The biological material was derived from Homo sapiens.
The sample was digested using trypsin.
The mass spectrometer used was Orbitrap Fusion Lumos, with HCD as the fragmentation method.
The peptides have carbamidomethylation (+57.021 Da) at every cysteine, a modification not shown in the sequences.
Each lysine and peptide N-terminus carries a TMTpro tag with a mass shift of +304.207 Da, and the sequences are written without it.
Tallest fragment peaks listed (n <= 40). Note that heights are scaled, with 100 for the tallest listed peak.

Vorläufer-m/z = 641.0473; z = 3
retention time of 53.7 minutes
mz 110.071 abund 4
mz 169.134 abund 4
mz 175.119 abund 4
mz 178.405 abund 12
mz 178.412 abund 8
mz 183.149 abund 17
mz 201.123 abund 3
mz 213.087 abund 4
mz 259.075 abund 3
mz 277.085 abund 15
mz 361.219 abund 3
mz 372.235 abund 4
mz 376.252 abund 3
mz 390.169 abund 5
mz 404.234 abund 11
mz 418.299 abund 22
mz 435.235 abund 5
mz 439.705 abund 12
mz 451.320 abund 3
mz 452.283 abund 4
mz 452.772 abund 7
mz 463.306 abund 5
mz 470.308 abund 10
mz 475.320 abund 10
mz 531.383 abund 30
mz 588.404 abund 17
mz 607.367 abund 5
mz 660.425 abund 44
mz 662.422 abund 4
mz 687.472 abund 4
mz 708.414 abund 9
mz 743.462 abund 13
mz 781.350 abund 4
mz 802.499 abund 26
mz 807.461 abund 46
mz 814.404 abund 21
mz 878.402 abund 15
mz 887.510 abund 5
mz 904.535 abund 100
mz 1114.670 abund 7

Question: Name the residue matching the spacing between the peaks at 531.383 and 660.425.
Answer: The observed gap, 129.042, agrees with the residue mass of glutamate (E), 129.043.

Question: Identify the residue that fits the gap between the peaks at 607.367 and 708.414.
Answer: The interval measures 101.047 and matches threonine (T), residue mass 101.048.

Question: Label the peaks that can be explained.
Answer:
175.12: y1 +R
470.31: y4 +PVV
607.37: y5 +H
708.41: y6 +T
904.54: y8 +PV
452.77: y8++
418.30: b1 +L
531.38: b2 +L
660.43: b3 +E
807.46: b4 +M(+15.99)
887.51: y8-NH3
743.46: b4-CH4SO
201.12: internal VT
259.08: internal EM(+15.99)-H2O
277.09: internal EM(+15.99)
390.17: internal LEM(+15.99)
435.24: internal PVTH
110.07: immonium H

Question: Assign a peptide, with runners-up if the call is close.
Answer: LLEM(+15.99)PLPVTHPVVR (0.99)